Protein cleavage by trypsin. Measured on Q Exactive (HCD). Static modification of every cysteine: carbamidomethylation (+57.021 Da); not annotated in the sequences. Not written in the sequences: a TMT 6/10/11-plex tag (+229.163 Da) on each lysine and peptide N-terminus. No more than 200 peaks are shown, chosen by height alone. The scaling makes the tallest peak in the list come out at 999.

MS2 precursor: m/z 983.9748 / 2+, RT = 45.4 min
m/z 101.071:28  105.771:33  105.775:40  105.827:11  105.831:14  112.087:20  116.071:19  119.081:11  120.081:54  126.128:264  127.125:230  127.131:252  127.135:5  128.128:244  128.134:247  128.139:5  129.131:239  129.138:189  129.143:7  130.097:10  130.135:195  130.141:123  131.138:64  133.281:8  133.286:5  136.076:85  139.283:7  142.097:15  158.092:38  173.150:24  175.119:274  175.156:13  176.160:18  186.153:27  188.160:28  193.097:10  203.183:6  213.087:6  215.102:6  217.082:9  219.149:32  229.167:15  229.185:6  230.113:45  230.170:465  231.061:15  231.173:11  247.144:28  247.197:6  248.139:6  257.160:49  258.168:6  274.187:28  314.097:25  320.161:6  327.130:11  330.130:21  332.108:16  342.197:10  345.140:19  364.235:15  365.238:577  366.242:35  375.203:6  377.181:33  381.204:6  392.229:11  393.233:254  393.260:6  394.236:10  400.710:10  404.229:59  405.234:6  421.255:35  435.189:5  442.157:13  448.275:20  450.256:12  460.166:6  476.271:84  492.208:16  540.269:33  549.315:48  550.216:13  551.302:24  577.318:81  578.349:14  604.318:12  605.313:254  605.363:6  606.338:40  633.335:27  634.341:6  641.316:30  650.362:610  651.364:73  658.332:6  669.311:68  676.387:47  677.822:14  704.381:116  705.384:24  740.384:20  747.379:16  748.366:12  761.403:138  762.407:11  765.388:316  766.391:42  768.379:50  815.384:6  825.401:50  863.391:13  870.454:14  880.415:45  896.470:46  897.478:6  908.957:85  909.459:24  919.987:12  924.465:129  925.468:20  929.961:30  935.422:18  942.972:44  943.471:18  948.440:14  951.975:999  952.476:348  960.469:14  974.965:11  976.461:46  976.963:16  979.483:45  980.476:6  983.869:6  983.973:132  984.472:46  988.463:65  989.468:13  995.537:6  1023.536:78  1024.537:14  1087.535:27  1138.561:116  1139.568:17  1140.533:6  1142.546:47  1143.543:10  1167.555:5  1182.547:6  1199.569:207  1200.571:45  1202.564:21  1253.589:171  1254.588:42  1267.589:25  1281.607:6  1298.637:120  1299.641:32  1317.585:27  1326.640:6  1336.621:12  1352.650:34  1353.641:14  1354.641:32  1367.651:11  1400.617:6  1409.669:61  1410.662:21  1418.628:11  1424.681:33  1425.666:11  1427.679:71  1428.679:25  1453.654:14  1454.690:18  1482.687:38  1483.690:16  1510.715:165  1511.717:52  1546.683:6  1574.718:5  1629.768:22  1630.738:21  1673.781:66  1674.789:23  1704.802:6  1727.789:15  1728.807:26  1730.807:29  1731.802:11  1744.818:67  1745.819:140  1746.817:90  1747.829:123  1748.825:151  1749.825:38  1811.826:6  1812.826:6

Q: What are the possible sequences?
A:
* YM(ox)EVGYVDDTQFVR (prob. 99%)

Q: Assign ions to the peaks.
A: 951.98 prec-CH4SO++ | 650.36 y5 | 365.24 a1 | 230.17 cleaved tag | 952.48 prec-CH4SO++ iso1 | 765.39 y6 | 175.12 y1 | 126.13 reporter | 393.23 b1 | 605.31 b3-CH4SO | 127.13 reporter | 128.13 reporter | 128.13 reporter | 129.13 reporter | 127.13 reporter | 1199.57 y10 | 130.14 reporter | 129.14 reporter | 1253.59 b9-CH4SO | 1510.72 y13-CH4SO | 761.40 b5-CH4SO | 983.97 prec++ | 924.47 b6-CH4SO | 130.14 reporter | 1298.64 y11 | 704.38 b4-CH4SO | 1138.56 b8-CH4SO | 136.08 immonium Y | 476.27 b2-CH4SO | 1023.54 b7-CH4SO | 651.36 y5 iso1 | 1427.68 y12 | 669.31 b3 | 988.46 b6 | 131.14 reporter | 1409.67 y12-H2O | 404.23 y3-NH3 | 120.08 immonium F | 1511.72 y13-CH4SO iso1 | 768.38 b4 | 825.40 b5 | 257.16 y2-NH3 | 549.32 y4 | 1142.55 y9 | 984.47 prec++ iso1 | 979.48 y8 | 1200.57 y10 iso1 | 880.42 y7 | 230.11 internal-TQ | 1254.59 b9-CH4SO iso1 | 766.39 y6 iso1 | 1482.69 b11-CH4SO | 158.09 y1-NH3 | 421.26 y3 | 366.24 a1 iso1 | 377.18 internal-TQF | 540.27 b2 | 1299.64 y11 iso1 | 1354.64 b10-CH4SO | 219.15 internal-FV-CO | 641.32 a3 | 101.07 immonium Q | 274.19 y2 | 247.14 internal-FV | 1317.59 b9 | 633.34 y5-NH3 | 1087.54 b7 | 314.10 internal-DDT-H2O | 1428.68 y12 iso1 | 705.38 b4-CH4SO iso1 | 1629.77 b12-CH4SO | 1202.56 b8 | 1410.66 y12-H2O iso1 | 330.13 internal-VDD | 740.38 a4 | 925.47 b6-CH4SO iso1 | 112.09 immonium R-NH3 | 345.14 internal-DTQ | 1139.57 b8-CH4SO iso1 | 747.38 y6-H2O | 332.11 internal-DDT | 492.21 internal-DTQF | 1483.69 b11-CH4SO iso1 | 231.06 internal-DD | 1024.54 b7-CH4SO iso1 | 960.47 a6 | 863.39 y7-NH3 | 989.47 b6 iso1 | 748.37 y6-NH3 | 762.41 b5-CH4SO iso1 | 327.13 internal-DTQ-H2O | 1418.63 b10 | 231.17 cleaved tag iso1 | 974.97 prec-H2O++ | 394.24 b1 iso1 | 1143.54 y9 iso1 | 217.08 internal-DT | 129.14 reporter | 405.23 y3-NH3 iso1 | 215.10 internal-VD | 1182.55 y10-NH3 | 320.16 internal-VGY | 634.34 y5-NH3 iso1 | 460.17 internal-DDTQ | 375.20 internal-QFV | 1281.61 y11-NH3 | 1400.62 b10-H2O | 1546.68 b11 | 435.19 internal-GYVD | 127.14 reporter | 128.14 reporter | 1574.72 y13

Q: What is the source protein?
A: RCG60999, isoform CRA_a (rCG_60999, A6JJH0), residues 44 to 57; number of other genes with the same peptide: 9.

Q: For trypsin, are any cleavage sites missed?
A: It has none.

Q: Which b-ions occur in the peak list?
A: b1, b2, b3, b4, b5, b6, b7, b8, b9, b10 and b11.

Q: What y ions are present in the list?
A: y1, y2, y3, y4, y5, y6, y7, y8, y9, y10, y11, y12 and y13.